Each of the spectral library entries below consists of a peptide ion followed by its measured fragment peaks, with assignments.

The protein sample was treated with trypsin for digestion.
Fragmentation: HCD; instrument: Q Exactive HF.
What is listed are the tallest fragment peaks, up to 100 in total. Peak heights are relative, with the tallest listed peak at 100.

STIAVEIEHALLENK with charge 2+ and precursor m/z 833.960
'116.071': 11.9
'120.081': 93.5
'129.103': 100.0 <y1-H2O>
'130.066': 13.4
'130.087': 35.4 <y1-NH3>
'136.076': 95.7
'141.103': 17.7
'143.082': 13.4
'143.118': 25.3
'147.113': 57.8 <y1>
'155.082': 12.0
'157.134': 22.7
'159.092': 35.0
'161.093': 13.7 <a2>
'169.098': 26.4
'169.134': 19.0
'171.077': 19.4 <b2-H2O>
'171.113': 29.4
'173.129': 26.4
'175.120': 51.9
'181.098': 13.0
'183.113': 23.6
'183.150': 25.8
'185.093': 14.7
'185.129': 35.4
'185.165': 29.3
'187.145': 37.6
'189.088': 32.4 <b2>
'197.129': 18.5
'199.108': 18.0
'199.181': 28.4
'200.140': 23.0
'201.124': 41.5
'211.145': 18.8
'212.104': 19.8
'213.088': 17.7
'213.160': 21.9
'215.140': 39.2
'216.098': 13.2
'226.083': 13.8
'226.119': 25.6
'227.103': 13.7
'227.176': 18.6
'228.135': 70.1
'229.119': 22.3
'240.135': 15.1
'243.134': 21.3
'244.094': 25.7
'244.130': 31.9 <y2-NH3>
'244.167': 14.2
'249.161': 17.3
'261.157': 52.3 <y2>
'263.140': 13.5
'282.182': 13.9
'284.161': 94.9 <b3-H2O>
'284.197': 16.9 <int. IAV>
'300.157': 15.5 <int. AVE>
'302.172': 53.8 <b3>
'328.187': 24.4
'329.185': 14.4
'342.204': 12.8 <int. VEI>
'344.162': 16.6
'355.199': 16.8 <b4-H2O>
'357.178': 27.8 <int. LEN>
'362.173': 16.7
'372.190': 29.5 <y3-H2O>
'373.209': 75.0 <b4>
'389.217': 12.2
'390.199': 26.5 <y3>
'503.286': 26.6 <y4>
'564.317': 21.4
'580.273': 13.0
'616.371': 17.4 <y5>
'633.338': 43.8
'679.340': 16.1
'683.375': 23.6 <y12^2+>
'687.405': 27.0 <y6>
'693.360': 21.3
'739.919': 12.0 <y13^2+>
'806.449': 19.7 <y7-H2O>
'824.465': 38.8 <y7>
'863.464': 16.8
'936.483': 31.7 <y8-NH3>
'953.508': 32.0 <y8>
'976.552': 12.5
'980.512': 14.0 <b9>
'1051.550': 28.5 <b10>
'1066.594': 31.2 <y9>
'1093.534': 14.4
'1094.539': 23.9
'1127.660': 34.8
'1139.574': 12.3
'1155.568': 12.6
'1164.633': 28.5 <b11>
'1173.595': 12.9
'1177.625': 15.1 <y10-H2O>
'1195.637': 49.5 <y10>
'1277.710': 21.1 <b12>
'1294.707': 36.0 <y11>
'1365.746': 40.1 <y12>
Estimated confidence: 0.99

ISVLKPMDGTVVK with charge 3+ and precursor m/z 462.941
'101.072': 4.2
'102.056': 5.5
'104.054': 4.5 <imm(M)>
'110.072': 18.3
'115.087': 3.4
'120.081': 56.7
'127.087': 2.8
'129.066': 2.7
'129.103': 100.0 <y1-H2O>
'130.065': 2.5
'130.087': 17.0 <y1-NH3>
'136.076': 26.7
'141.103': 5.4
'143.118': 8.6
'147.113': 28.0 <y1>
'157.098': 2.6
'157.134': 10.8
'158.093': 4.3
'159.077': 3.4
'159.092': 6.7
'159.113': 15.4
'169.098': 3.6
'169.134': 7.8
'171.113': 6.6
'173.129': 27.1 <y3^2+>
'175.119': 20.3
'183.113': 10.5 <b2-H2O>
'183.150': 5.2
'185.129': 4.8
'185.165': 14.6
'186.124': 5.2
'187.108': 16.7
'187.145': 4.9
'191.118': 2.8
'197.129': 6.1
'199.181': 7.1
'200.140': 6.4
'201.124': 19.2 <b2>
'204.135': 4.6
'207.113': 4.5
'209.104': 3.6
'211.108': 5.8
'211.145': 3.7
'213.160': 6.8
'214.119': 3.6
'215.140': 5.0 <y4-NH3^2+>
'217.137': 3.2
'219.150': 4.9
'226.119': 2.6
'228.135': 38.6
'229.119': 3.5
'231.114': 4.3
'233.166': 4.9
'235.108': 3.0
'242.187': 15.4
'244.166': 5.2
'246.182': 7.8 <y2>
'249.124': 3.8
'249.160': 2.7
'251.150': 2.6
'258.145': 2.6 <int. GTV>
'260.197': 6.2
'263.140': 9.5
'272.174': 3.6
'282.182': 9.2 <b3-H2O>
'288.204': 4.2
'300.193': 4.3 <b3>
'310.178': 2.7
'312.168': 3.3
'327.203': 8.7
'329.195': 5.6
'344.129': 3.6 <int. PMD>
'361.183': 2.7
'395.266': 3.9 <b4-H2O>
'423.724': 4.8 <y8^2+>
'428.262': 3.3
'445.213': 5.4
'484.187': 4.6
'485.284': 31.0
'487.772': 5.7 <y9^2+>
'503.321': 5.9 <y5>
'517.275': 7.2
'535.263': 3.8
'546.301': 5.9
'571.358': 3.2
'583.256': 5.4
'588.310': 4.4
'598.368': 27.0
'601.269': 4.0 <int. PMDGTV>
'618.348': 3.5 <y6>
'634.333': 2.6
'637.366': 6.1 <y12^2+>
'697.437': 18.9
'700.334': 3.3
'713.439': 3.4
'749.388': 2.7 <y7>
'811.482': 7.0
'828.432': 4.1 <y8-H2O>
'846.441': 39.4 <y8>
'974.537': 4.6 <y9>
Estimated confidence: 0.99

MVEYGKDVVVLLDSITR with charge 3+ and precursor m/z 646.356
'136.076': 18.7 <imm(Y)>
'143.118': 9.1
'147.113': 8.8
'157.134': 13.6
'158.093': 4.4 <y1-NH3>
'158.100': 15.9
'159.092': 5.9
'169.098': 3.0
'171.113': 5.5
'171.150': 4.1
'173.129': 7.8 <int. SI-CO>
'175.119': 20.6 <y1>
'183.113': 3.4 <int. SI-H2O>
'183.150': 4.5
'185.129': 11.2
'185.165': 11.7 <int. VL-CO>
'186.124': 7.1 <y3-H2O^2+>
'187.145': 5.1 <int. IT-CO>
'197.129': 4.0 <int. IT-H2O>
'199.181': 20.7 <int. LL-CO>
'200.140': 3.6
'201.124': 10.4 <int. SI>
'203.122': 52.3 <a2>
'213.161': 8.6 <int. VL>
'215.140': 5.7 <int. IT>
'227.176': 11.4 <int. LL>
'228.135': 3.2
'229.119': 9.9 <int. VE>
'231.117': 19.8 <b2>
'233.165': 3.4
'242.151': 3.6
'243.135': 3.9
'244.094': 4.0
'249.160': 4.4
'259.141': 9.1 <y2-NH3>
'261.161': 3.0
'265.119': 3.1
'276.168': 9.0 <y2>
'298.140': 3.6 <int. LDS-H2O>
'298.214': 3.6 <int. VVV>
'300.156': 3.7
'303.191': 4.0
'314.172': 4.8 <int. DVV>
'316.152': 3.1 <int. LDS>
'342.203': 3.7 <int. LLD>
'343.162': 2.9
'349.188': 3.7 <int. YGK>
'360.160': 13.1 <b3>
'372.226': 3.3 <y3-NH3>
'389.252': 8.5 <y3>
'400.220': 3.2 <int. GKDV>
'413.240': 3.1 <int. DVVV>
'442.268': 3.4 <int. KDVV>
'447.723': 6.3
'461.722': 3.7 <b8^2+>
'464.215': 4.3 <int. YGKD>
'476.284': 67.3 <y4>
'497.260': 6.8
'499.289': 5.0
'511.255': 3.5 <b9^2+>
'541.337': 3.0
'547.325': 4.2
'563.283': 6.2
'573.303': 5.9 <y5-H2O>
'574.287': 3.0 <y5-NH3>
'575.247': 5.6
'591.311': 100.0 <y5>
'593.259': 3.1
'598.357': 7.9
'634.358': 3.4
'662.354': 13.6
'674.314': 6.4
'692.326': 7.9
'704.396': 92.1 <y6>
'708.339': 4.2 <b6>
'761.422': 6.6
'763.404': 4.2
'773.386': 5.3
'791.395': 11.9
'793.463': 3.7
'805.354': 3.1 <b7-H2O>
'817.480': 71.5 <y7>
'823.366': 14.2 <b7>
'833.417': 3.0
'890.463': 8.8
'894.442': 3.6 <a8>
'916.549': 43.0 <y8>
'922.436': 37.1 <b8>
'979.541': 4.4
'1015.616': 15.0 <y9>
'1021.504': 38.1 <b9>
'1035.519': 4.5
'1066.553': 3.8
'1108.587': 4.3
'1114.689': 6.3 <y10>
'1120.573': 18.6 <b10>
'1134.590': 5.0
'1137.592': 4.9
'1229.714': 10.5 <y11>
'1233.657': 3.6 <b11>
Estimated confidence: 0.99